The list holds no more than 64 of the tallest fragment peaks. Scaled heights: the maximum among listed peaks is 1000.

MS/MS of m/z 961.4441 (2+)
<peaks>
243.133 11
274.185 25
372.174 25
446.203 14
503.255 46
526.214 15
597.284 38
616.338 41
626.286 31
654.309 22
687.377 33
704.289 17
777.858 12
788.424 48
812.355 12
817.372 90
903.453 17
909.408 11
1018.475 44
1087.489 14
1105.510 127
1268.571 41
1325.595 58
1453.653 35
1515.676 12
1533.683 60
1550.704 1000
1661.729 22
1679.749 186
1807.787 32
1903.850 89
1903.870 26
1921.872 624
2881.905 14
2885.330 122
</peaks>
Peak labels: 274.185: y2+ +VR | 503.255: y4+ +ND | 616.338: y5+ +L | 687.377: y6+ +A | 788.424: y7+ +T | 903.453: y8+ +D | 1018.475: y9+ +D | 1105.510: y10+ +S | 1268.571: y11+ +Y | 1325.595: y12+ +G | 1453.653: y13+ +Q | 1550.704: y14+ +P | 1679.749: y15+ +E | 243.133: b2+ +IE | 372.174: b3+ +E | 597.284: b5+ +PQ | 654.309: b6+ +G | 817.372: b7+ +Y | 1533.683: b14+ | 1087.489: y10-H2O+ | 1661.729: y15-H2O+ | 1921.872: prec+ | 446.203: int. PQGY
Call: IEEPQGYSDDTALNDVR
P(correct): 0.99
Mods: none
Molecular formula: C80H124N22O33
Explained intensity: 87%
Backbone bonds with an ion: 14 of 16
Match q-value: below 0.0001
Precursor neutral mass: 1920.874 Da
Order taken from the database: I1-E2, V16-R17

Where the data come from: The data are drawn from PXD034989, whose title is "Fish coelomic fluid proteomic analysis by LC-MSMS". The protein sample was treated with trypsin for digestion. Instrument of acquisition: timsTOF Pro.